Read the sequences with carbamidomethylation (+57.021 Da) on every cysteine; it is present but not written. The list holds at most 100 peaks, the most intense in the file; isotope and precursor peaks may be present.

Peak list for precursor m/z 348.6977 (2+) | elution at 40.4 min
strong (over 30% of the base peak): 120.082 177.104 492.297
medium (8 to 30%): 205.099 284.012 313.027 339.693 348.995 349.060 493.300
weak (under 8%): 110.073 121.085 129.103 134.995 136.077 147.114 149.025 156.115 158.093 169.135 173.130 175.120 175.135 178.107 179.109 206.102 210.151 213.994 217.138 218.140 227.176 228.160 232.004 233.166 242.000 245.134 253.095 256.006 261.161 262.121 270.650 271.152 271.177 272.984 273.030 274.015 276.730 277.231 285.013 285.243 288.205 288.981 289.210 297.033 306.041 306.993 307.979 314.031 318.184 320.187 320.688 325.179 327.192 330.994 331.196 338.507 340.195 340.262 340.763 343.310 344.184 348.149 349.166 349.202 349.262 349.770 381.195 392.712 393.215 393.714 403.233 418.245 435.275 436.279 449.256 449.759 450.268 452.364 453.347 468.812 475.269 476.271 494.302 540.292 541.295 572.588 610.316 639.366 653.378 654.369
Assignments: y1 +R at 175.12; y2 +I at 288.21; y3 +F at 435.28; y4 +G at 492.30; y5 +F at 639.37; y5++ at 320.19; b2 +GF at 205.10; b3 +G at 262.12; y1-NH3 at 158.09; y2-NH3 at 271.18; y3-NH3 at 418.25; y4-NH3 at 475.27; a2 at 177.10; precursor-H2O++ at 339.69; internal FI-CO at 233.17; internal FI at 261.16; internal GFI at 318.18; F immonium at 120.08; F immonium isotope at 121.09; a2 isotope at 178.11; a2 2nd isotope at 179.11; b2 isotope at 206.10; y2 isotope at 289.21; y5++ isotope at 320.69; precursor-H2O++ isotope at 340.20; y3 isotope at 436.28; y4-NH3 isotope at 476.27; y4 isotope at 493.30; y4 2nd isotope at 494.30
Match: GFGFIR - 0.98
Monoisotopic mass: 695.3755 Da; Precursor mass error: +7.7 ppm; Measured neutral mass: 695.381 Da; Residues the ladder does not order: none

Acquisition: The sample material stems from Homo sapiens. Cleavage enzyme: trypsin. Frag. method: HCD.